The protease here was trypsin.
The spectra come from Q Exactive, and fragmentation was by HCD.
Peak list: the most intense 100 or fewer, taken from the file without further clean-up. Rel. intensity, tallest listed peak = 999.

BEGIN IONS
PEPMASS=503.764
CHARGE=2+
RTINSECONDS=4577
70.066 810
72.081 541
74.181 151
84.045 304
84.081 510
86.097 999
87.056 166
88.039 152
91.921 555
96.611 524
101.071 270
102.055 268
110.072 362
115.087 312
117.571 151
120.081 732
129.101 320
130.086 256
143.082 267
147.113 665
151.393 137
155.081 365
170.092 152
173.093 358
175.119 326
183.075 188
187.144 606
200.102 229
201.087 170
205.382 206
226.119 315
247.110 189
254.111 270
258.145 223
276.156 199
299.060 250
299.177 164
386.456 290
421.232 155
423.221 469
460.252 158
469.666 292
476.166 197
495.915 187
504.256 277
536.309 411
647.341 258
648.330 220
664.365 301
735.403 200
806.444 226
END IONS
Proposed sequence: EAAAQLFEK (99%)
Modified residues: none
Elemental formula: C45H71N11O15
Calculated monoisotopic mass: 1005.5131 Da
Bonds covered: 7 of 8
Peak annotations:
  147.113 y1
  276.156 y2
  423.221 y3
  536.309 y4
  664.365 y5
  735.403 y6
  806.444 y7
  201.087 b2
  129.101 y1-H2O
  130.086 y1-NH3
  258.145 y2-H2O
  647.341 y5-NH3
  183.075 b2-H2O
  254.111 b3-H2O
  102.055 a1
  173.093 a2
  84.045 imm(E-H2O)
  84.081 imm(K-NH3)
  86.097 imm(L/I)
  101.071 imm(Q)
  120.081 imm(F)